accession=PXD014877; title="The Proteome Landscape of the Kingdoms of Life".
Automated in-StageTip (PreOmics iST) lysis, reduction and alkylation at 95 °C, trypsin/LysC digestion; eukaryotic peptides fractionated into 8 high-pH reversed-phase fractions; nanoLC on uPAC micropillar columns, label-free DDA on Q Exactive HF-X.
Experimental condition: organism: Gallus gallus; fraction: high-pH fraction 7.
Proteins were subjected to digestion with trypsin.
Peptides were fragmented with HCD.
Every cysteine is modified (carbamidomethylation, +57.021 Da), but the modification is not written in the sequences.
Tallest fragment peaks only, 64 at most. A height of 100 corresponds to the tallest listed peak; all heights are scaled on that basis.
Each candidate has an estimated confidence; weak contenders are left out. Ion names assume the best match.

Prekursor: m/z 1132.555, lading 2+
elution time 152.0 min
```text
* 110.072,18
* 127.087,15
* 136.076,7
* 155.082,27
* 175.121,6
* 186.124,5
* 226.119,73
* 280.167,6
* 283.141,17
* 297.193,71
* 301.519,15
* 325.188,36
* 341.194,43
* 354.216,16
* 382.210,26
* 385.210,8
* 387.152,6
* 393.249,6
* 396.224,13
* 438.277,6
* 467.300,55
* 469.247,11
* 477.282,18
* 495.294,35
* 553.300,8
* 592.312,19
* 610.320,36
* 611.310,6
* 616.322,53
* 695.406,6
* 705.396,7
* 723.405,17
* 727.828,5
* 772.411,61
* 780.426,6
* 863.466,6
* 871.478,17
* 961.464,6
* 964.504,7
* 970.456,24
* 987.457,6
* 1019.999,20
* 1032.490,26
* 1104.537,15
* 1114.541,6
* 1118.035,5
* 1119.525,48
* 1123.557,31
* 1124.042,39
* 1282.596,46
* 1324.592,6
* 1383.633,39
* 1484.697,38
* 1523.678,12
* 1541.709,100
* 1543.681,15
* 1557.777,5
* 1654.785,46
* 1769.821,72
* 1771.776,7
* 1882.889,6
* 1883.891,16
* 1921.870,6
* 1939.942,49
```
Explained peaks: none
Ranking: no confident match
Measured neutral mass: 2263.095 Da